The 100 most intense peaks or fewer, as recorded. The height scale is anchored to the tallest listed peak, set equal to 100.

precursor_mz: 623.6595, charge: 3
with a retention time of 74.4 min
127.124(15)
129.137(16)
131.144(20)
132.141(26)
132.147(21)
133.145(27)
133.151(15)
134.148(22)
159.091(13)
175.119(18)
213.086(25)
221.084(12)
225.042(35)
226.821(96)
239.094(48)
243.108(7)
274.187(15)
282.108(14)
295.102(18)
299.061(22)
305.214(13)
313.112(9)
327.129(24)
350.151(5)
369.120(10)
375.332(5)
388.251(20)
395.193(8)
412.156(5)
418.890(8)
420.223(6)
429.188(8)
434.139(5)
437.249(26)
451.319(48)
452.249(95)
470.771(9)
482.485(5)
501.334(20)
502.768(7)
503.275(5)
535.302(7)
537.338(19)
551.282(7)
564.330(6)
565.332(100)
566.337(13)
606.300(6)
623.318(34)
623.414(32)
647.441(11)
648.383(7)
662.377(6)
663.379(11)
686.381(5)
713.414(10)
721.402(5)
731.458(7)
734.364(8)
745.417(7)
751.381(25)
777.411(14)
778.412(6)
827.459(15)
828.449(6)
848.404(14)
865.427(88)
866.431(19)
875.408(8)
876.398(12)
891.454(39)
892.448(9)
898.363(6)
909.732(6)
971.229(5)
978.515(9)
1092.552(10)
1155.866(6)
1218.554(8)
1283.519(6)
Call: (+304.21)-M(+15.99)LPDNINQWYVR
Confidence in the match: 99%
Chemical formula: C78[13C]7H130N20[15N]2O23S; Theoretical neutral mass: 1867.9575 Da; Cleavages seen: 9 of 11
Assignments: reporter 127.124, reporter 129.137, reporter 131.144, reporter 132.141, reporter 132.147, reporter 133.145, reporter 133.151, reporter 134.148, imm. W 159.091, y1 175.119, int PD 213.086, int NQ 243.108, y2 274.187, tag ion 305.214, int PDN 327.129, int WY 350.151, y3-NH3 420.223, int NQW 429.188, y3 437.249, b1 452.249, b2-CH4SO 501.334, a2 537.338, b2 565.332, b2 M+1 566.337, y4-NH3 606.300, b4-CH4SO 713.414, y5-NH3 734.364, y5 751.381, b4 777.411, b4 M+1 778.412, b5-CH4SO 827.459, y6-NH3 848.404, y6 865.427, y6 M+1 866.431, b5 891.454, y7 978.515, y8 1092.552

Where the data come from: Digestion enzyme: trypsin. Spectra from Orbitrap Fusion Lumos.